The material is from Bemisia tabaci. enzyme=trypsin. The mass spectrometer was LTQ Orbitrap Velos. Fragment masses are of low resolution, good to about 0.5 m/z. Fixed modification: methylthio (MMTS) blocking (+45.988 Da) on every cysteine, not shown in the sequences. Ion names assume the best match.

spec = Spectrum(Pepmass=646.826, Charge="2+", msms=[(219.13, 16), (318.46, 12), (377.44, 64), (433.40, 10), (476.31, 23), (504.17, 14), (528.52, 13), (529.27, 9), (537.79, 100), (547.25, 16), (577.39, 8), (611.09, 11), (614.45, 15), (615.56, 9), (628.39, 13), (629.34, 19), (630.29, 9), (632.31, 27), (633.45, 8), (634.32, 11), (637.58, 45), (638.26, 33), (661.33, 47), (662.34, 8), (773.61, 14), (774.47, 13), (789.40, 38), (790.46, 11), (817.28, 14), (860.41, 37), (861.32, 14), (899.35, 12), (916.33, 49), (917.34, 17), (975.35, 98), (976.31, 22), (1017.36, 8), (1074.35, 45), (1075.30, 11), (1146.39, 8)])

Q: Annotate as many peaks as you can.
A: 219.13 -> b2, 377.44 -> y3, 433.40 -> b4, 476.31 -> y4, 504.17 -> b5, 537.79 -> y10^2, 547.25 -> y5, 632.31 -> b6, 633.45 -> b6 M+1, 637.58 -> p-H2O^2, 661.33 -> y6, 662.34 -> y6 M+1, 789.40 -> y7, 790.46 -> y7 M+1, 817.28 -> b8, 860.41 -> y8, 861.32 -> y8 M+1, 899.35 -> b9-NH3, 916.33 -> b9, 917.34 -> b9 M+1, 975.35 -> y9, 976.31 -> y9 M+1, 1017.36 -> b10, 1074.35 -> y10, 1075.30 -> y10 M+1, 1146.39 -> b11

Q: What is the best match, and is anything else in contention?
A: AFVDAQNAVTEK, 0.99